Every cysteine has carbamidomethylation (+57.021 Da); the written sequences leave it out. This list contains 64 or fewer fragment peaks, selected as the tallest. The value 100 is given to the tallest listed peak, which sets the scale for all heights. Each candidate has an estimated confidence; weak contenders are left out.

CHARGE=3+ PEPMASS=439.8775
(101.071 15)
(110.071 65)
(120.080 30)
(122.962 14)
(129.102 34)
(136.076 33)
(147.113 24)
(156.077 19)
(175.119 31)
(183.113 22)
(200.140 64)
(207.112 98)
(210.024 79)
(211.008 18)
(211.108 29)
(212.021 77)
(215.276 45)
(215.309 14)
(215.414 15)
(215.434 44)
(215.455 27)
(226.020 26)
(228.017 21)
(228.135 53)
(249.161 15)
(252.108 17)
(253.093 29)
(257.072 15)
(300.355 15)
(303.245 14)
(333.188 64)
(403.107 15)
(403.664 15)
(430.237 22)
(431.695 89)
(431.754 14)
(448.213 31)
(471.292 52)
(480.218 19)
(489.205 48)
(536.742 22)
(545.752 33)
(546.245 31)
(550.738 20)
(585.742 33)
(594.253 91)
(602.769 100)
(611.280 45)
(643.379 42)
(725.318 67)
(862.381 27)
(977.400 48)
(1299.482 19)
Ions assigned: 175.119 -> y1; 333.188 -> y3; 448.213 -> y4; 611.280 -> y5; 725.318 -> y6; 862.381 -> y7; 431.695 -> y7^2+; 977.400 -> y8; 489.205 -> y8^2+; 545.752 -> y9^2+; 602.769 -> y10^2+; 228.135 -> b2; 536.742 -> b9^2+; 594.253 -> y5-NH3; 211.108 -> b2-NH3; 200.140 -> a2; 252.108 -> HN internal; 253.093 -> DH internal; 480.218 -> NLDH internal; 110.071 -> imm H; 136.076 -> imm Y
Match: INLDHNYDSAR - very high
Modifications: none
Theoretical neutral mass: 1316.6109 Da
Mass error: -0.2 ppm
Explained intensity: 52%
Backbone bonds with an ion: 10 of 10
Source protein: MutS protein homolog 4 (MSH4, P40965)
Species: Saccharomyces cerevisiae
Residues whose order the peaks leave open: none

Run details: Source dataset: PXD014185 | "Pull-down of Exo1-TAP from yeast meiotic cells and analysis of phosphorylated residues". Source organism: Saccharomyces cerevisiae. The sample: strain: VBD2070; material: meiotic cells; genotype: ndt80 deletion, Exo1-TAP, inducible CDC5; treatment: CDC5 induction; time: 8 h 15 min in meiosis (1 h 15 min after CDC5 induction); medium: sporulation medium; extract: Exo1-TAP pull-down, excised gel band. The peptides come from proteins digested with trypsin. Setup: Q Exactive HF-X, HCD.